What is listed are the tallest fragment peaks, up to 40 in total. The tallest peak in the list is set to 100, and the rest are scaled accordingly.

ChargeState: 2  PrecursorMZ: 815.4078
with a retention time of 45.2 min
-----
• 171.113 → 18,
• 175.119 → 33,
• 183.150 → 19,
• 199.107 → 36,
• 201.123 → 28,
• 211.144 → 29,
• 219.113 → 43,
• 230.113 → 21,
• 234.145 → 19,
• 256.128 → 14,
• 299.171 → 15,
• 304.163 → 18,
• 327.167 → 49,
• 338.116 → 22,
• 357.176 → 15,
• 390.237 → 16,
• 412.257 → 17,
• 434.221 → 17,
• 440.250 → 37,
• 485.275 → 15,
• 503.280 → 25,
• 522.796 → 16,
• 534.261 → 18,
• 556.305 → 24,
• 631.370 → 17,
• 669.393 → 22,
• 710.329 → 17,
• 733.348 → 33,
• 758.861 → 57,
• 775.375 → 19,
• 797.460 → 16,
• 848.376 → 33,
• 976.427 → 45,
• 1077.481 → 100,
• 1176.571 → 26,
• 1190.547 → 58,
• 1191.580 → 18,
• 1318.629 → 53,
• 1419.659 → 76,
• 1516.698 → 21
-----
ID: IPTGALTQDQATEER
Confidence: high
Modifications: none
Chemical formula: C67H112N20O27
Intensity explained: 68%
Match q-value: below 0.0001
Protein: Lipoprotein transmembrane (Rmet_0980, Q1LPR0)
Residues the ladder does not order: G4-A5, Q10-A11, T12-E13
Marked peaks:
internal-PT-CO: 171.113
y1: 175.119
a2: 183.150
internal-PT: 199.107
b2: 211.144
internal-TQ: 230.113
internal-PTG: 256.128
y2: 304.163
internal-PTGA: 327.167
a5: 412.257
b5: 440.250
y4: 534.261
y13^2: 710.329
y6: 733.348
y14^2: 758.861
y7: 848.376
y8: 976.427
y9: 1077.481
y10: 1190.547
y12: 1318.629
y13: 1419.659
y14: 1516.698

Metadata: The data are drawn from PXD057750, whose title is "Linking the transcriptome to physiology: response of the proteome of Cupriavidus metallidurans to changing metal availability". This one is from Cupriavidus metallidurans CH34. Recorded for this sample: medium: Tris-buffered mineral salt medium with sodium gluconate. Proteins were cut into peptides with trypsin. Instrument: Orbitrap Exploris 480, HCD.